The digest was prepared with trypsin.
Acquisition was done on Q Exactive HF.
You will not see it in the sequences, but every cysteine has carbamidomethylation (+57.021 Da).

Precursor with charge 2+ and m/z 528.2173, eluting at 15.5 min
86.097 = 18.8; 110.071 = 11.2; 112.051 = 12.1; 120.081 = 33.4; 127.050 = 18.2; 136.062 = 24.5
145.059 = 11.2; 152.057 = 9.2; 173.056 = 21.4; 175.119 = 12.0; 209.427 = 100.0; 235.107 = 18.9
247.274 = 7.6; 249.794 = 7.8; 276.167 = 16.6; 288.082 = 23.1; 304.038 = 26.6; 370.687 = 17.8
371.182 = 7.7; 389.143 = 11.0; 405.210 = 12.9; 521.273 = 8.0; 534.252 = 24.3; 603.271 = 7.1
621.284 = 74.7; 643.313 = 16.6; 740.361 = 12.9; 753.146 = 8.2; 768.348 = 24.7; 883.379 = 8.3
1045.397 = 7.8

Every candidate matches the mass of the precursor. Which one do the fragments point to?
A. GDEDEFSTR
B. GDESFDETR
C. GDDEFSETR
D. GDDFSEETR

Answer: D
Matched b and y ions stand at 4 for A, 5 for B, 7 for C and 9 for D.

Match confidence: 0.99
Peak annotations: 120.081 [imm F], 145.059 [a(2)], 173.056 [b(2)], 175.119 [y(1)], 235.107 [internal FS], 276.167 [y(2)], 288.082 [b(3)], 405.210 [y(3)], 534.252 [y(4)], 603.271 [y(5)-H2O], 621.284 [y(5)], 768.348 [y(6)], 883.379 [y(7)]